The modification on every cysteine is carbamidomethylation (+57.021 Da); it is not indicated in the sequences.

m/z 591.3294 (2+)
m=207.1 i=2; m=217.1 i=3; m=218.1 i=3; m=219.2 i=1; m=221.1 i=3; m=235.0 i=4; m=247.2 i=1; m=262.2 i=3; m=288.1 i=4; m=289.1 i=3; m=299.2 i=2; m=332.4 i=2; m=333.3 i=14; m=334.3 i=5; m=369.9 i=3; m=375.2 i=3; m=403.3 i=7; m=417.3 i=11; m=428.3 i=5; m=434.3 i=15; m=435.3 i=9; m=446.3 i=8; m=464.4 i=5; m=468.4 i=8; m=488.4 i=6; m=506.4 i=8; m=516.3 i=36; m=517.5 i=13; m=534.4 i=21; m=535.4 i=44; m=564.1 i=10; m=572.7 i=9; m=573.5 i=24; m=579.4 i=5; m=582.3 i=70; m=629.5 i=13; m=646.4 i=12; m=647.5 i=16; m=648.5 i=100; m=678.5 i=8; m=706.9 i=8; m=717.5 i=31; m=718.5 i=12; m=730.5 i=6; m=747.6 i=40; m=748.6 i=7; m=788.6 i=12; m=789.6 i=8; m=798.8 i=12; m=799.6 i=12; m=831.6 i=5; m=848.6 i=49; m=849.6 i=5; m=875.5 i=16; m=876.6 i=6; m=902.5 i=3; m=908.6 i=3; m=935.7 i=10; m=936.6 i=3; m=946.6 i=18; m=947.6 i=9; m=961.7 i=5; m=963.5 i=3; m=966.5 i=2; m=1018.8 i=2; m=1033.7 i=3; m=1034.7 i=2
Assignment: YGLTVITTASR (prob. 99%)
Molecular formula: C52H88N14O17
Precursor mass error: -0.8 ppm
Share of listed intensity explained: 59%
Bond coverage: 9 of 10
Protein's organism: Staphylococcus aureus
Stretches of unproven order: S10-R11
Annotation:
- 648.5: y6
- 582.3: prec-H2O 2+
- 848.6: y8
- 535.4: y5
- 747.6: y7
- 516.3: b5-H2O
- 534.4: b5
- 647.5: b6
- 434.3: y4
- 333.3: y3
- 629.5: b6-H2O
- 517.5: b5-H2O iso1
- 417.3: b4-H2O or y4-NH3
- 435.3: b4
- 506.4: a5
- 334.3: b3
- 849.6: b8
- 961.7: y9
- 262.2: y2
- 221.1: b2
- 1018.8: y10

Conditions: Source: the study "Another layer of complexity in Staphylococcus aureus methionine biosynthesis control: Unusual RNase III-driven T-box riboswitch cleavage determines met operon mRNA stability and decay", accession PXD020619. The analysed material came from Staphylococcus aureus subsp. aureus str. Newman. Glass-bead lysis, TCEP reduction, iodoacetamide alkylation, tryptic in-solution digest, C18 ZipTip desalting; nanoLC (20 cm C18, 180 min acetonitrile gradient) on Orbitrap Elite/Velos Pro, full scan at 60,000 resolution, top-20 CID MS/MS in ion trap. Sample details: strain: Newman; material: cells; medium: chemically defined medium without methionine; treatment: methionine addition after methionine deprivation; dose: 10 mM methionine. Protease for the digest: trypsin. The fragment scans are low resolution (about ±0.5 m/z).